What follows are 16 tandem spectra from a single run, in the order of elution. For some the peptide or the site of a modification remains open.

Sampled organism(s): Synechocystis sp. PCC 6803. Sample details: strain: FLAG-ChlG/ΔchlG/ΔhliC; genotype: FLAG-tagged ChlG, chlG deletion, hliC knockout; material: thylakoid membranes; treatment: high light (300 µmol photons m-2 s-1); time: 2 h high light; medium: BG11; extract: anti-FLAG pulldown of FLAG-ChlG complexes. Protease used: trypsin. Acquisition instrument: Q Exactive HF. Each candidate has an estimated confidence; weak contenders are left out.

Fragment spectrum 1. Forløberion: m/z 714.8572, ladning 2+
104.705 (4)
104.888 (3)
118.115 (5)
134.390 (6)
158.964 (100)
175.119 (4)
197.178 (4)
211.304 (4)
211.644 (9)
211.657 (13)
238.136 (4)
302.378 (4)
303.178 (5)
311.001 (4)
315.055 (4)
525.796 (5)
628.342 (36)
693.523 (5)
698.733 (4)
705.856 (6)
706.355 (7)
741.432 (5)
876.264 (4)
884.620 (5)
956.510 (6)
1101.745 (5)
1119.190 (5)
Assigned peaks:
* 175.119 = y1 +R
* 303.178 = y2 +Q
* 628.342 = y5 +PVE
* 741.432 = y6 +I
* 956.510 = y8 +SQ
* 705.856 = parent-H2O++
* 706.355 = parent-H2O++ 13C
Candidate: QENTSQIPVEQR
Conf.: very likely, 90%
Formula: C58H97N19O23 | Species: Synechocystis sp. | Precursor neutral mass: 1427.700 Da | Order not shown by the fragments: Q1-T4, S5-Q6, P8-E10

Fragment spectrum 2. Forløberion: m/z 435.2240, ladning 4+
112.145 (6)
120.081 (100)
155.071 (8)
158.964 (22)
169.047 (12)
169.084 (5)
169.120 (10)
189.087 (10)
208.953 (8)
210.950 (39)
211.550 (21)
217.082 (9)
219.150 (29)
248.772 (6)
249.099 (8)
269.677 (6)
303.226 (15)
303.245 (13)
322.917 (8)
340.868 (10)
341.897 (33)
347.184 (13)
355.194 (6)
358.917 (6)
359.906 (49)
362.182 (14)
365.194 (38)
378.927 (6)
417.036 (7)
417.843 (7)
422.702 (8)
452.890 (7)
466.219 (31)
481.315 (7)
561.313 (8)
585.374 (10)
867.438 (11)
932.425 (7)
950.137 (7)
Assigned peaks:
* 422.702 = y7++
* 466.219 = y8++ +S
* 365.194 = b3 +QHV
* 561.313 = b5 +PV
* 867.438 = y8-CH4SO
* 249.099 = b2-NH3
* 347.184 = b3-H2O
* 120.081 = F immonium
Candidate: QHVPVFVSEQM[Oxidation]VGHK
Conf.: very likely, 90%
Formula: C77H120N22O22S | Species: Synechocystis sp. | Precursor neutral mass: 1736.867 Da | Order not shown by the fragments: Q1-V3, P4-V5, F6-V7, E9-K15

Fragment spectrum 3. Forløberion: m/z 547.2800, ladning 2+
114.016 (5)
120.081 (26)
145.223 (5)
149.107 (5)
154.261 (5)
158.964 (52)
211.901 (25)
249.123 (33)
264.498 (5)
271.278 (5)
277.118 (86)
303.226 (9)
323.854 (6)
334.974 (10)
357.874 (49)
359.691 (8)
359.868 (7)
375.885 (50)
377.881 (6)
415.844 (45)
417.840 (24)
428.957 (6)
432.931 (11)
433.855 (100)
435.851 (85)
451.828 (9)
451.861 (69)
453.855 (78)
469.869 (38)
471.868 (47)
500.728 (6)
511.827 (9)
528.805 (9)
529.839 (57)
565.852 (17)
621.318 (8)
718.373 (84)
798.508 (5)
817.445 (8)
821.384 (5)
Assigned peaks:
* 621.318 = y6
* 718.373 = y7 +P
* 359.691 = y7++
* 817.445 = y8 +V
* 277.118 = b2 +FE
* 249.123 = a2
* 120.081 = F immonium
Candidate: FEVPAQSSTK
Conf.: very likely, 90%
Formula: C48H76N12O17 | Species: Synechocystis sp. | Precursor neutral mass: 1092.545 Da | Order not shown by the fragments: F1-E2, A5-K10

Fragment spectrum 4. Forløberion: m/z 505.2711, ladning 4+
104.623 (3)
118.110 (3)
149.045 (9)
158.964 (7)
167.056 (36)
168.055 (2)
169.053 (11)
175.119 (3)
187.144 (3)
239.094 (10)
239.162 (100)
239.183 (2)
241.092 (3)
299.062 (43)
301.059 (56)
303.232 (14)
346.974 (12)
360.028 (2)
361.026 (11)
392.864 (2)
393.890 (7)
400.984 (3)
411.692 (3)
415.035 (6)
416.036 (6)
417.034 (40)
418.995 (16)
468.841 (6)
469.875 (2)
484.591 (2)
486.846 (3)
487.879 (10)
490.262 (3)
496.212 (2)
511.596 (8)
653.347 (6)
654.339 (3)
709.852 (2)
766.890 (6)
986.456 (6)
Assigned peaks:
* 175.119 = y1 +R
* 653.347 = y6
* 654.339 = y12++
* 766.890 = y14++ +PQ
* 511.596 = y14+++
* 709.852 = y13-NH3++
Candidate: ASTILPQM[Oxidation]VGHTIAVHNGR
Conf.: toss-up, 60%
Precursor neutral mass: 2017.055 Da

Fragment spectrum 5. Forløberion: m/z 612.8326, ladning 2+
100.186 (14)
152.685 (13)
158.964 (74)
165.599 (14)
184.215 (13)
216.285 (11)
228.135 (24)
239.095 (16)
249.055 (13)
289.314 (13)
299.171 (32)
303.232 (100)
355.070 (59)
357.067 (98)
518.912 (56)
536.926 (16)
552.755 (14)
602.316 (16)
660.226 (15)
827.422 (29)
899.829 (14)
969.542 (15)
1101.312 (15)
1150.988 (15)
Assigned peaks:
* 602.316 = y6
* 827.422 = y8 +PQ
* 228.135 = b2 +NL
* 299.171 = b3 +A
Candidate: NLAVPQPDGSVK
Conf.: very likely, 90%
Formula: C53H89N15O18 | Species: Synechocystis sp. | Precursor neutral mass: 1223.651 Da | Order not shown by the fragments: N1-L2, P5-Q6, P7-K12

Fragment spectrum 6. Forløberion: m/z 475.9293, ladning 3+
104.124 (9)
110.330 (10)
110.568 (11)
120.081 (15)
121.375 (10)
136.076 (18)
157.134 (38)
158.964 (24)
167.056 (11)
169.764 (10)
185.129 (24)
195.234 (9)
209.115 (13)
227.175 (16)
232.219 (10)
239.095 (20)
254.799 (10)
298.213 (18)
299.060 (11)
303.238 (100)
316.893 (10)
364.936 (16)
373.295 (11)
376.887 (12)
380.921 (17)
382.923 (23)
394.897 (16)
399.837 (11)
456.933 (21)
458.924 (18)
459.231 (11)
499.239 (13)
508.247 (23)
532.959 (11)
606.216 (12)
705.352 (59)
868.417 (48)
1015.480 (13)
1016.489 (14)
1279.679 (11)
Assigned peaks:
* 705.352 = y6
* 868.417 = y7 +Y
* 1015.480 = y8 +F
* 508.247 = y8++
* 185.129 = b2 +IA
* 298.213 = b3 +L
* 499.239 = y8-H2O++
* 157.134 = a2
* 120.081 = F immonium
* 136.076 = Y immonium
* 1016.489 = y8 13C
Candidate: IALLFYTDGEKR
Conf.: very likely, 90%
Formula: C66H104N16O19 | Species: Synechocystis sp. | Precursor neutral mass: 1424.766 Da | Order not shown by the fragments: I1-A2, T7-R12

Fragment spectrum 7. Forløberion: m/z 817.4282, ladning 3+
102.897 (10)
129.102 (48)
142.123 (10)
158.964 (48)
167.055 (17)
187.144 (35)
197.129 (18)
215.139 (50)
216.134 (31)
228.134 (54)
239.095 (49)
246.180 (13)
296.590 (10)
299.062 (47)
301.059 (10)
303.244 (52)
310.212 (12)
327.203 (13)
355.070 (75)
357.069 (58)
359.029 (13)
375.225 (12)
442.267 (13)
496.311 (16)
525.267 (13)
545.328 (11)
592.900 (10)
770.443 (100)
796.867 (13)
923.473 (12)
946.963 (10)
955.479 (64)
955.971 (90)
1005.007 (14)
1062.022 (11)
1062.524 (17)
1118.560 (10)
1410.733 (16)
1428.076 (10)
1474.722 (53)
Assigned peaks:
* 246.180 = y2 +VK
* 375.225 = y3 +E
* 545.328 = y5 +GI
* 770.443 = y7 +PQ
* 1474.722 = y13
* 955.479 = y17++
* 1005.007 = y18++ +V
* 1062.022 = y19++ +N
* 1118.560 = y20++ +L
* 215.139 = b2 +LT
* 442.267 = b4 +LN
* 129.102 = y1-H2O
* 1410.733 = y13-CH4SO
* 923.473 = y17-CH4SO++
* 946.963 = y17-NH3++
* 197.129 = b2-H2O
* 310.212 = b3-H2O
* 187.144 = a2
* 327.203 = int. LNV
* 525.267 = int. PQGIE
* 1062.524 = y19++ 13C
Candidate: LTLNVGYSKPVEM[Oxidation]TMPQGIEVK
Conf.: likely, 65%
Alternative assignments: LTLNVGYSKPVEMTM[Oxidation]PQGIEVK [long shot, 25%]
Species: Synechocystis sp. | Precursor neutral mass: 2449.263 Da

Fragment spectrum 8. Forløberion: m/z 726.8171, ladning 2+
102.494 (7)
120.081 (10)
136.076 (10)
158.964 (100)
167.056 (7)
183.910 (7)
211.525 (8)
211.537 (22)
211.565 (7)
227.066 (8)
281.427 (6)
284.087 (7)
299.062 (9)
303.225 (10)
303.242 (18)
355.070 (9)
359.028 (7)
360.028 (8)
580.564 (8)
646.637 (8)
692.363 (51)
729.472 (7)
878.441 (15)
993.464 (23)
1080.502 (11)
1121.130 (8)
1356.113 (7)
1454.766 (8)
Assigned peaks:
* 692.363 = y6
* 878.441 = y7 +W
* 993.464 = y8 +D
* 1080.502 = y9 +S
* 227.066 = b2-H2O
* 284.087 = b3-H2O
* 120.081 = F immonium
Candidate: EDGASDWPTFAEK
Conf.: very likely, 90%
Formula: C64H89N15O24 | Species: Synechocystis sp. | Precursor neutral mass: 1451.620 Da | Order not shown by the fragments: E1-A4, P8-K13

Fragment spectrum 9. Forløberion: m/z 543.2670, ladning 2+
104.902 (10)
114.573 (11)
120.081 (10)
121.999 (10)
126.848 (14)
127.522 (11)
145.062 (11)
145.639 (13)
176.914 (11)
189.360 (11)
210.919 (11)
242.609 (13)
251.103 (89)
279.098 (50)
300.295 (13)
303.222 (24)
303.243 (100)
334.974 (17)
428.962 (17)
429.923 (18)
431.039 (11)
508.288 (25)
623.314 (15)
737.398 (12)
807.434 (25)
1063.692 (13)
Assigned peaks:
* 508.288 = y4
* 623.314 = y5 +D
* 807.434 = y7 +AL
* 279.098 = b2 +DY
* 251.103 = a2
Candidate: DYALDIGYR
Conf.: very likely, 90%
Formula: C49H72N12O16 | Species: Synechocystis sp. | Precursor neutral mass: 1084.519 Da | Order not shown by the fragments: D1-Y2, A3-L4, I6-R9

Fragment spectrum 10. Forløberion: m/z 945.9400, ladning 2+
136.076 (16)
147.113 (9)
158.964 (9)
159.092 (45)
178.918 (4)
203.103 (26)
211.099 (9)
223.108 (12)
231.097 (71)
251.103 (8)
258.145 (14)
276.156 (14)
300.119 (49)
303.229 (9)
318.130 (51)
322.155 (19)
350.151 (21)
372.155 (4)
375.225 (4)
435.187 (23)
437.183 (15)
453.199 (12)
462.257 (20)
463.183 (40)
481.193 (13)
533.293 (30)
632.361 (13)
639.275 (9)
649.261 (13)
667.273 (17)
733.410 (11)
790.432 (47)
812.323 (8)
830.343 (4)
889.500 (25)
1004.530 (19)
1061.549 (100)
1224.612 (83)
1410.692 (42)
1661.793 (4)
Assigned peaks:
* 147.113 = y1 +K
* 276.156 = y2 +E
* 375.225 = y3 +V
* 462.257 = y4 +S
* 533.293 = y5 +A
* 632.361 = y6 +V
* 733.410 = y7 +T
* 790.432 = y8 +G
* 889.500 = y9 +V
* 1004.530 = y10 +D
* 1061.549 = y11 +G
* 1224.612 = y12 +Y
* 1410.692 = y13 +W
* 231.097 = b2 +TE
* 318.130 = b3 +S
* 481.193 = b4 +Y
* 667.273 = b5 +W
* 830.343 = b6 +Y
* 258.145 = y2-H2O
* 300.119 = b3-H2O
* 463.183 = b4-H2O
* 649.261 = b5-H2O
* 812.323 = b6-H2O
* 203.103 = a2
* 453.199 = a4
* 639.275 = a5
* 223.108 = int. SY-CO
* 251.103 = int. SY
* 322.155 = int. YW-CO
* 350.151 = int. YW
* 435.187 = int. YGDV
* 437.183 = int. SYW
* 136.076 = Y immonium
* 159.092 = W immonium
Candidate: TESYWYGDVGTVASVEK
Conf.: near certain, 99%
Formula: C85H123N19O30 | Species: Synechocystis sp. | Precursor neutral mass: 1889.865 Da | Order not shown by the fragments: T1-E2

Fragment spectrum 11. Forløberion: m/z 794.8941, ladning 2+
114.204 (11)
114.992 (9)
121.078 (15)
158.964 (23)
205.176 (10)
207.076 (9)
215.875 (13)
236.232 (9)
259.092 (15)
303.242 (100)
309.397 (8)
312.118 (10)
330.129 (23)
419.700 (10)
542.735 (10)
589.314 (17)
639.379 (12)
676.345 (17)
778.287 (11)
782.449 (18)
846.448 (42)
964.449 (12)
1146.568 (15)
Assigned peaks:
* 589.314 = y5
* 676.345 = y6 +S
* 846.448 = y8 +GL
* 1146.568 = y10 +NW
* 259.092 = b2 +EE
* 330.129 = b3 +A
* 782.449 = y8-CH4SO
* 312.118 = b3-H2O
Candidate: EEAINWGLSGPM[Oxidation]LR
Conf.: very likely, 90%
Formula: C69H109N19O22S | Species: Synechocystis sp. | Precursor neutral mass: 1587.774 Da | Order not shown by the fragments: N5-W6, G7-L8, G10-R14

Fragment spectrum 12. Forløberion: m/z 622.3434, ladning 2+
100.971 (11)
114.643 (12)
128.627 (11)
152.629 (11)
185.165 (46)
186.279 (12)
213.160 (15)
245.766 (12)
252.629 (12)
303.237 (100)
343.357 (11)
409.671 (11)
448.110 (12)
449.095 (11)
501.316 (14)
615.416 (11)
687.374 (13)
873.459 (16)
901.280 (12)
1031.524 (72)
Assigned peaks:
* 501.316 = y4
* 687.374 = y6 +AD
* 873.459 = y7 +W
* 1031.524 = y9 +GT
* 213.160 = b2 +VI
* 185.165 = a2
Candidate: VIGTWADVLNR
Conf.: very likely, 90%
Formula: C56H90N16O16 | Species: Synechocystis sp. | Precursor neutral mass: 1242.672 Da | Order not shown by the fragments: V1-I2, G3-T4, A6-D7, V8-R11

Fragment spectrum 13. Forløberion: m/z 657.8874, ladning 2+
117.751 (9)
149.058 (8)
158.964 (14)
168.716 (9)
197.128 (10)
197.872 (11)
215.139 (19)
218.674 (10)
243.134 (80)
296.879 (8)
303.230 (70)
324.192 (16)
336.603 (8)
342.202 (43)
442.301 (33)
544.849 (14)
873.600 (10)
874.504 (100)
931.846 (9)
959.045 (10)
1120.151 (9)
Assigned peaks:
* 442.301 = y4
* 874.504 = y8
* 243.134 = b2 +EL
* 342.202 = b3 +V
* 324.192 = b3-H2O
* 215.139 = a2
* 197.128 = int. VP
Candidate: ELVVPSFTPVVK
Conf.: very likely, 90%
Formula: C63H103N13O17 | Species: Synechocystis sp. | Precursor neutral mass: 1313.760 Da | Order not shown by the fragments: E1-L2, P5-T8, P9-K12

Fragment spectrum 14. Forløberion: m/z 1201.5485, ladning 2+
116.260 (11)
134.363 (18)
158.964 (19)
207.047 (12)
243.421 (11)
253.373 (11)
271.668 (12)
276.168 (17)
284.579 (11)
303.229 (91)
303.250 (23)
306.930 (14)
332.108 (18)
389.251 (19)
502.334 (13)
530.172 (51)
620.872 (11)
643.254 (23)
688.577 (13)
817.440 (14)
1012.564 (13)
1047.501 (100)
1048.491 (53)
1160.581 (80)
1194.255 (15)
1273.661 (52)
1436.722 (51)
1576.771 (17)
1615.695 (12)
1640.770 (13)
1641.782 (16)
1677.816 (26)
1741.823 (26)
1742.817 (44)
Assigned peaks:
* 276.168 = y2 +TR
* 389.251 = y3 +I
* 502.334 = y4 +I
* 817.440 = y7 +EGE
* 1047.501 = y9 +DD
* 1160.581 = y10 +I
* 1273.661 = y11 +L
* 1436.722 = y12 +Y
* 1640.770 = y14 +GM[Oxidation]
* 1741.823 = y15 +T
* 530.172 = b5-H2O
* 643.254 = b6-H2O
* 332.108 = int. TDD
* 1641.782 = y14 13C
* 1742.817 = y15 13C
Candidate: ESTDDITGM[Oxidation]YLIDDEGEIITR
Conf.: near certain, 99%
Formula: C100H160N24O42S | Species: Synechocystis sp. | Precursor neutral mass: 2401.082 Da | Order not shown by the fragments: E1-I6, G8-M9, E15-E17, T20-R21

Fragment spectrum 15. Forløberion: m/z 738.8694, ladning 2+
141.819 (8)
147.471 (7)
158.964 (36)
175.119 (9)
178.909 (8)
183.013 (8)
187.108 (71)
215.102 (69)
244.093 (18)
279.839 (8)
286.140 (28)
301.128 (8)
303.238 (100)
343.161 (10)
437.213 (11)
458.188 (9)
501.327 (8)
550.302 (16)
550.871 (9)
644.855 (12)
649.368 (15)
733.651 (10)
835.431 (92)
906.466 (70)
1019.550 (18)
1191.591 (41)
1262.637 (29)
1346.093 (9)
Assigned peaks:
* 175.119 = y1 +R
* 437.213 = y3 +FD
* 550.302 = y4 +L
* 649.368 = y5 +V
* 835.431 = y7 +GE
* 906.466 = y8 +A
* 1019.550 = y9 +L
* 1191.591 = y11 +GD
* 1262.637 = y12 +A
* 215.102 = b2 +DV
* 286.140 = b3 +A
* 343.161 = b4 +G
* 458.188 = b5 +D
* 187.108 = a2
* 244.093 = int. AGD
Candidate: DVAGDLAGEVLFDR
Conf.: near certain, 99%
Formula: C64H101N17O23 | Species: Synechocystis sp. | Precursor neutral mass: 1475.724 Da | Order not shown by the fragments: D1-V2, G8-E9, F12-D13

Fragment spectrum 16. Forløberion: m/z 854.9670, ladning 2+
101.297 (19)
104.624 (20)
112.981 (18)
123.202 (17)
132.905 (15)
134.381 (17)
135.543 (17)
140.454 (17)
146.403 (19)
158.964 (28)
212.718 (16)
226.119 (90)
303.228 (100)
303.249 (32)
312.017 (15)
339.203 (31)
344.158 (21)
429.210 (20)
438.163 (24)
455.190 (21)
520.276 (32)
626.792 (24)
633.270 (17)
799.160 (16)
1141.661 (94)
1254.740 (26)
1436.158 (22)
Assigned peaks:
* 520.276 = y4
* 1141.661 = y10
* 1254.740 = y11 +L
* 455.190 = b4
* 438.163 = b4-NH3
* 339.203 = int. PQL
Candidate: DNPQLPNLLLAPEFK
Conf.: toss-up, 60%
Precursor neutral mass: 1707.919 Da